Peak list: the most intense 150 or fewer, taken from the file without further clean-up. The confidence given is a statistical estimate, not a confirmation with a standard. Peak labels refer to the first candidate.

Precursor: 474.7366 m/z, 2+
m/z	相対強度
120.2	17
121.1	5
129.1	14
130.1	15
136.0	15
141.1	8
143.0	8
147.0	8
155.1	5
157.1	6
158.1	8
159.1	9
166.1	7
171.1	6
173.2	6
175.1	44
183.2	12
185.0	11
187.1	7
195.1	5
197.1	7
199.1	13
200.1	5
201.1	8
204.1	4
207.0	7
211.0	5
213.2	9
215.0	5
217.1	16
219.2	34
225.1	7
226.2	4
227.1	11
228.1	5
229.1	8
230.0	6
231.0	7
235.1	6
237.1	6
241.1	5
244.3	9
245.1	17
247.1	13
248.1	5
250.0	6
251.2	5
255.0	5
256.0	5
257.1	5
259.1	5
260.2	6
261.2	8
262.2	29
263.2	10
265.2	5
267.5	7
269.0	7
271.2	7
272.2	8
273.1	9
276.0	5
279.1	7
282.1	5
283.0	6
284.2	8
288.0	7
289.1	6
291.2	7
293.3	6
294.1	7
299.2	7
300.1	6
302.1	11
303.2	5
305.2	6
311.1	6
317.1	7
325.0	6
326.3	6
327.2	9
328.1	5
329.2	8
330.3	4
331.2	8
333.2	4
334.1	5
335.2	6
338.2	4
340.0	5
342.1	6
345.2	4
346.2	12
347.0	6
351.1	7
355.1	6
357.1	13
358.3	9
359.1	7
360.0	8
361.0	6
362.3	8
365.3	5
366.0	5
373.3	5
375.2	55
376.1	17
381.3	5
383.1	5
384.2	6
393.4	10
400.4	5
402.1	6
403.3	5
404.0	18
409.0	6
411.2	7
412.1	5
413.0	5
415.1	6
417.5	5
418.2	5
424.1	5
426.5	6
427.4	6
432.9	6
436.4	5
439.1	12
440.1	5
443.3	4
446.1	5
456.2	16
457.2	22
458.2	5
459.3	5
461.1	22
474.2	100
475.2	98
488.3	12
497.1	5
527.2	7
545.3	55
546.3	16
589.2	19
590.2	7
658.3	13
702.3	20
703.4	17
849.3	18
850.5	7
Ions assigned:
- 175.1: y1
- 262.2: y2
- 375.2: y3
- 545.3: y5
- 849.3: y7
- 404.0: b3
- 157.1: y1-H2O
- 245.1: y2-NH3
- 546.3: y5 iso1
Leading candidate: VS[Phospho]HVALSR (98%)
Modifications: phosphorylation on S2
Matched intensity: 17%
Cleavages seen: 5 of 7
Precursor neutral mass: 947.459 Da
Order taken from the database: S2-H3, V4-A5

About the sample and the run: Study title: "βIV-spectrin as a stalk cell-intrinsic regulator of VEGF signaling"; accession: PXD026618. The sample derives from Mus musculus. Sample conditions: material: endothelial cells. Analysis was carried out on Orbitrap Fusion Lumos. Expect fragment mass errors of up to 0.5 m/z.